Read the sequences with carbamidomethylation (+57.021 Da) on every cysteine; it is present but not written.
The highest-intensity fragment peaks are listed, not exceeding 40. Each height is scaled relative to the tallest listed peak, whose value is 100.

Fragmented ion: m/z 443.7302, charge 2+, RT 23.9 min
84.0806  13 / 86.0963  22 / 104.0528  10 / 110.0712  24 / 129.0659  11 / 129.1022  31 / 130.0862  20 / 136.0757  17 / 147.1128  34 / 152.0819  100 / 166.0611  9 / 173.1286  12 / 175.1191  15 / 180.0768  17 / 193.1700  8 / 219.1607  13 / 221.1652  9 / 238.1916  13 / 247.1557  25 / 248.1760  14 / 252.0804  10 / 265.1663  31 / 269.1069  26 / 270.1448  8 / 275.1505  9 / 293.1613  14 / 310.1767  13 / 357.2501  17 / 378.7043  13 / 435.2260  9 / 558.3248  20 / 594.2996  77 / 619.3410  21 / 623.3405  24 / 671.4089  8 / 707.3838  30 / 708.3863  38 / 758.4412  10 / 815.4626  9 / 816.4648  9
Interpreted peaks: 175.1191: y1 | 594.2996: y5 | 707.3838: y6 | 180.0768: b1 | 293.1613: b2 | 275.1505: b2-H2O | 152.0819: a1 | 265.1663: a2 | 86.0963: immonium L/I | 110.0712: immonium H | 136.0757: immonium Y
Putative IDs:
#1 [Acetyl]-HIANAYR [0.80]

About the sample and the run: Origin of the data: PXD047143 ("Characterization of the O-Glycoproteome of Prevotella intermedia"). This one is from Prevotella intermedia ATCC 25611 = DSM 20706. Sample details: strain: ATCC 25611. Peptides were generated by digestion with trypsin. MS instrument: Orbitrap Fusion Lumos.